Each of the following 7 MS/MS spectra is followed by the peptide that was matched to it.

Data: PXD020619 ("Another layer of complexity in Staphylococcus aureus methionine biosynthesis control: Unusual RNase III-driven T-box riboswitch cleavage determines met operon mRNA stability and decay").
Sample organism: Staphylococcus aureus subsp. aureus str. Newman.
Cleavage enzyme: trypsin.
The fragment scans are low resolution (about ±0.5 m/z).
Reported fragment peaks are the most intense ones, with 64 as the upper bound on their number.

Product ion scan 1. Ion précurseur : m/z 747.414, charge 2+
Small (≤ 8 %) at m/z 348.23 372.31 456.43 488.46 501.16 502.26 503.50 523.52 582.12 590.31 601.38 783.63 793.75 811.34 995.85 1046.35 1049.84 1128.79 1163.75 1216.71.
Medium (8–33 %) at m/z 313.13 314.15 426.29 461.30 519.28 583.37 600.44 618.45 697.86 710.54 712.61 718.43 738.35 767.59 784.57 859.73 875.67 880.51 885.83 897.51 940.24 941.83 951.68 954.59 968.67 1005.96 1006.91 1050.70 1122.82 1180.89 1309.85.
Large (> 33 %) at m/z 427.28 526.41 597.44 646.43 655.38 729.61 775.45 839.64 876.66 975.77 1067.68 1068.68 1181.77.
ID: LAQINDEIAVIER(+10.01) - 99%
Intensity explained: 49%
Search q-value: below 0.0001
Source protein: Uncharacterized protein (NWMN_1463, A0A0H3K8S8)
Measured neutral mass: 1492.813 Da
Identified fragments: b3+ at 313.13, b4+ at 426.29, y3+ at 427.28, y4+ at 526.41, y5+ at 597.44, b6+ at 655.38, y6+ at 710.54, precursor-H2O++ at 738.35, b7+ at 784.57, y7+ at 839.64, b8-NH3+ at 880.51, b8+ at 897.51, y8+ at 954.59, b9+ at 968.67, b10-NH3+ or y9-H2O+ at 1050.70, b10+ at 1067.68, y9+ at 1068.68, y10+ at 1181.77, y11+ or b12+ at 1309.85

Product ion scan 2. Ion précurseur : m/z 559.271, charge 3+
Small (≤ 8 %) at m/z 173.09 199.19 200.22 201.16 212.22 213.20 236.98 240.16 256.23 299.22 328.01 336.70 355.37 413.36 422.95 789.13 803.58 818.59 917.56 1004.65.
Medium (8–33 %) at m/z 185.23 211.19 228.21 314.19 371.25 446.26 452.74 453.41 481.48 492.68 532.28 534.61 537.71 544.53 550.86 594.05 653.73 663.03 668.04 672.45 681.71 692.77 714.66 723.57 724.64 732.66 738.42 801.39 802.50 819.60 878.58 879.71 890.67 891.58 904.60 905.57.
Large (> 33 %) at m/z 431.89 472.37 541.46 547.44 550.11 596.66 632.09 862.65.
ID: VMSFHSDLSTVTGER(+10.01) - 98%
Intensity explained: 21%
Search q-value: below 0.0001
Source protein: Uncharacterized protein (NWMN_0420, A0A0H3K719)
Measured neutral mass: 1674.791 Da
Identified fragments: y1+ at 185.23, b2-H2O+ at 213.20, y2+ at 314.19, y6++ at 336.70, y3+ at 371.25, y4+ at 472.37, y10++ at 537.71, b10-H2O++ at 544.53, b11-H2O++ at 594.05, b12++ at 653.73, y6+ at 672.45, b13++ at 681.71, y13++ at 723.57, y14++ at 789.13, b8+ at 917.56, b9+ at 1004.65

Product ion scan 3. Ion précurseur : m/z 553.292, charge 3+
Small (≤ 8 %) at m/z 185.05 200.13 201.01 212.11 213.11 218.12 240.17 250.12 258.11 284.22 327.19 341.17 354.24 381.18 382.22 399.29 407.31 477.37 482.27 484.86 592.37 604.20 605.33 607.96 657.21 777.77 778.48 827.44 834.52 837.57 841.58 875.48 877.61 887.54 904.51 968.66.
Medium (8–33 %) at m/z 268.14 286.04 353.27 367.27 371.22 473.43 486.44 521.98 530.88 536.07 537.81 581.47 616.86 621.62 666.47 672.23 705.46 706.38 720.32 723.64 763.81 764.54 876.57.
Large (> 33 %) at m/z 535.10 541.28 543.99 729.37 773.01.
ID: ISNTER(+10.01)LELDNAHK(+8.01) - 99%
Intensity explained: 29%
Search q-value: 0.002
Source protein: ABC transporter ATP-binding protein (NWMN_0613, A0A0H3KEV4)
Measured neutral mass: 1656.854 Da
Identified fragments: b2+ at 201.01, y6++ at 353.27, y5+ at 592.37, y11++ at 672.23, y6+ at 705.46, y12++ at 729.37, y13++ at 773.01, y7+ at 834.52

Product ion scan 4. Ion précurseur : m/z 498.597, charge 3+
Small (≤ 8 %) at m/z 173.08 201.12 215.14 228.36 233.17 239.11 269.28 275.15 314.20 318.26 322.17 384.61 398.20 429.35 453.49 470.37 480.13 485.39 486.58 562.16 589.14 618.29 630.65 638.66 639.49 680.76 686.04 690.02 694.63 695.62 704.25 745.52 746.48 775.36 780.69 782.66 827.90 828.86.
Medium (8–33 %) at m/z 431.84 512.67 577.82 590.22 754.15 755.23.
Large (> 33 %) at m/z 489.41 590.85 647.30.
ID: SLLGVLK(+8.01)DDDMNR(+10.01) - 99%
Intensity explained: 51%
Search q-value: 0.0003
Source protein: Uncharacterized protein (NWMN_2209, A0A0H3KEM7)
Measured neutral mass: 1492.769 Da
Identified fragments: a2+ at 173.08, b2+ at 201.12, b3+ at 314.20, y11+++ at 431.84, b5+ at 470.37, y8++ at 512.67, y10++ at 590.85, y11++ at 647.30

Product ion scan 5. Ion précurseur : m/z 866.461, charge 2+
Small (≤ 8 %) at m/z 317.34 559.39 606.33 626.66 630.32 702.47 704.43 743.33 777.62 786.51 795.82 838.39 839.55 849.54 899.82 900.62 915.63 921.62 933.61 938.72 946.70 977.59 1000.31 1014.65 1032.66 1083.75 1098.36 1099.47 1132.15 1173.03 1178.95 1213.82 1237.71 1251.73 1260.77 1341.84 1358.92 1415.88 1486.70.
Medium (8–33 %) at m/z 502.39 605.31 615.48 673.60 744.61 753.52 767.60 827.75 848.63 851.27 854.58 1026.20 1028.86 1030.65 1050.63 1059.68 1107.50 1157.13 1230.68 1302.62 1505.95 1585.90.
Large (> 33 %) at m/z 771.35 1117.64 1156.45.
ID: (+26.02)-SIFQISDEINELAVK - 90%
Intensity explained: 34%
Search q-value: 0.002
Source protein: Dihydrolipoyllysine-residue acetyltransferase component of pyruvate dehydrogenase complex (pdhC, Q59821)
Measured neutral mass: 1730.907 Da
Identified fragments: y3+ at 317.34, b4+ at 502.39, b5+ at 615.48, y6+ at 673.60, b6+ at 702.47, y13-H2O++ at 744.61, y13++ at 753.52, y7+ at 786.51, y8+ at 915.63, b8+ at 946.70, y9+ at 1030.65, b9+ at 1059.68, y10+ at 1117.64, y11-NH3+ at 1213.82, y11+ at 1230.68, b11+ at 1302.62, y12-NH3+ at 1341.84, y12+ at 1358.92, b12+ at 1415.88, b13+ at 1486.70, y13+ at 1505.95, b14+ at 1585.90

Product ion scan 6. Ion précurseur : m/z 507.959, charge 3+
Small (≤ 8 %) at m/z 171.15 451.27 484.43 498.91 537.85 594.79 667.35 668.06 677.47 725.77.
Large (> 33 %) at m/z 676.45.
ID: AVYNSILNK(+8.01)LENK(+8.01) - 90%
Intensity explained: 93%
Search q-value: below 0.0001
Measured neutral mass: 1520.855 Da
Identified fragments: b2+ at 171.15, y11+++ at 451.27, y10++ at 594.79, y11-H2O++ at 667.35, y11++ at 676.45

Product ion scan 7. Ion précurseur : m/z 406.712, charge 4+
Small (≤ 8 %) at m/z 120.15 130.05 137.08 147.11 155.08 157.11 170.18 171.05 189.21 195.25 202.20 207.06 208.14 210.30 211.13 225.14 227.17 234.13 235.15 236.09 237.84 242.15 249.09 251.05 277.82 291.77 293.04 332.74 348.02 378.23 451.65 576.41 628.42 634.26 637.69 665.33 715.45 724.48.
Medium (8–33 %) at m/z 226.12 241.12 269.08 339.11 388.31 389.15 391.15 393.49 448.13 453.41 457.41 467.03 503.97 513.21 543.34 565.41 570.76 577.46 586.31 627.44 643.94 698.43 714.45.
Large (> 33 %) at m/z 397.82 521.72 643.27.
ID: HLDTDR(+10.01)FFENIAK(+8.01) - 99%
Intensity explained: 39%
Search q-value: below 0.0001
Source protein: 5-methyltetrahydrofolate-homocysteine methyltransferase (metH, A0A0H3KAS5)
Measured neutral mass: 1622.819 Da
Identified fragments: Imm-F at 120.15, y1-H2O+ at 137.08, y3++ at 170.18, y2-H2O+ at 208.14, y2+ at 226.12, b2+ at 251.05, y3+ at 339.11, b7++ at 448.13, y4+ at 453.41, b4+ or b11+++ at 467.03, y8++ or b8++ at 521.72, b9-H2O++ at 577.46, b9++ at 586.31, b10++ at 643.27